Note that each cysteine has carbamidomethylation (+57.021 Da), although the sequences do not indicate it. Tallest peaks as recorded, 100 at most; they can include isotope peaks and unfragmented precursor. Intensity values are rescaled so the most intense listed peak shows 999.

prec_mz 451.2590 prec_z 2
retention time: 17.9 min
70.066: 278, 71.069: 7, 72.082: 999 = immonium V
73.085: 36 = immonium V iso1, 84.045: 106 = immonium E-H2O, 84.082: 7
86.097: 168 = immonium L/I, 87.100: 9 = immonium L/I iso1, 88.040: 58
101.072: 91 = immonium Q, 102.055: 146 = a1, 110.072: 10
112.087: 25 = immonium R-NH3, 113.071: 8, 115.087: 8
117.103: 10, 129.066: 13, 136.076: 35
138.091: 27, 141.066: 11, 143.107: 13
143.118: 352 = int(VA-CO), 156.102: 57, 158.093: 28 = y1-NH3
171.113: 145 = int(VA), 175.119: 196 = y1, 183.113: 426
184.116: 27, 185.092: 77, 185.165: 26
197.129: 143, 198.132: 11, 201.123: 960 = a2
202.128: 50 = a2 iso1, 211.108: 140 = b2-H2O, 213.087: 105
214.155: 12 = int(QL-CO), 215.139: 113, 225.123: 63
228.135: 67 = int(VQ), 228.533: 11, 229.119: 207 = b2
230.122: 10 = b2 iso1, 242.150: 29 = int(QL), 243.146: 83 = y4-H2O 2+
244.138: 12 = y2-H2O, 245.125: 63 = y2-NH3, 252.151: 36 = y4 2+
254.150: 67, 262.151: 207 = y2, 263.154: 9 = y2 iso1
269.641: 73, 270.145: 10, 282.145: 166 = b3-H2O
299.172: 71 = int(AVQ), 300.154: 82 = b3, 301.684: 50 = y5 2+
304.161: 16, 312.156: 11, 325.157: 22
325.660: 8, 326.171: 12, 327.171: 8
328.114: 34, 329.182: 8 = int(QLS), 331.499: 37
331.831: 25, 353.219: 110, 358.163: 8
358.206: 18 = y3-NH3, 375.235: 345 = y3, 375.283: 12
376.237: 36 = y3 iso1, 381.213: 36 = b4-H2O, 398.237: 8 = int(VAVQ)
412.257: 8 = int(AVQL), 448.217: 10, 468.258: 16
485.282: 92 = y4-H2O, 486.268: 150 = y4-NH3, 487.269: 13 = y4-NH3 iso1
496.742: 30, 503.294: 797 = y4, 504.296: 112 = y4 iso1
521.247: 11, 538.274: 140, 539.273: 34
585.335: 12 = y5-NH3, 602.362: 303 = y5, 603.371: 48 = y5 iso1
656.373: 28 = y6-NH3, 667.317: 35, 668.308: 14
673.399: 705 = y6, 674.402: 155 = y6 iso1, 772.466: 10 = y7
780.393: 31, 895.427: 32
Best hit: EVAVQLSR
Chance of being right: 99%
Chemical formula: C38H68N12O13; Bonds covered: 7 of 7; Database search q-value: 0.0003; From protein: Lipoprotein (MXAN_5297, Q1D1M5); Protein's organism: Myxococcus xanthus
Probably co-isolated: ELDPDIEPHER, charge 3, m/z 450.55; its peaks: y2 304.161, b3 358.163, y4 538.274, y5 667.317, y7 895.427

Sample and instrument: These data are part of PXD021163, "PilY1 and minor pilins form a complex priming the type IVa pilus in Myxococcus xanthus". The sample material stems from Myxococcus xanthus DK 1622. Experimental condition: strain: DK1622 derivative. Protease: trypsin. Instrument: Q Exactive.